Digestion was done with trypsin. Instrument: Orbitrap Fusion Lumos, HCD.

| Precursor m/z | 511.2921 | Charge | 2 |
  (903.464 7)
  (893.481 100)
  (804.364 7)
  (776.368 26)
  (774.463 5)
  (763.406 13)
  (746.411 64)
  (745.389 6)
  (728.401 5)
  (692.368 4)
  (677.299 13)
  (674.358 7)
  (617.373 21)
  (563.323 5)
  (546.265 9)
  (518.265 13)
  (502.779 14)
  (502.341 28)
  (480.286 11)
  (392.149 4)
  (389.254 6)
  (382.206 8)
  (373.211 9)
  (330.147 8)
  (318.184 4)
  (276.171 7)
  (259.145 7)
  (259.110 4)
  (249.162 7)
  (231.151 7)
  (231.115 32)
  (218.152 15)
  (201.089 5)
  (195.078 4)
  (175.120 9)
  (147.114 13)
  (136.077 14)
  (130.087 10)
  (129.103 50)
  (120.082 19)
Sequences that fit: {"KFEDLITR": "almost certain"}
Elemental formula: C46H76N12O14 | Precursor mass error: +9.0 ppm | Share of listed intensity explained: 48% | Order not fixed by the main ion series: none
Fragment matches: 120.082 = immonium F | 175.120 = y1 | 259.145 = b2-NH3 | 276.171 = b2 | 389.254 = y3 | 392.149 = internal FED | 502.341 = y4 | 502.779 = precursor-NH3++ | 617.373 = y5 | 728.401 = b6-H2O | 746.411 = b6 | 893.481 = y7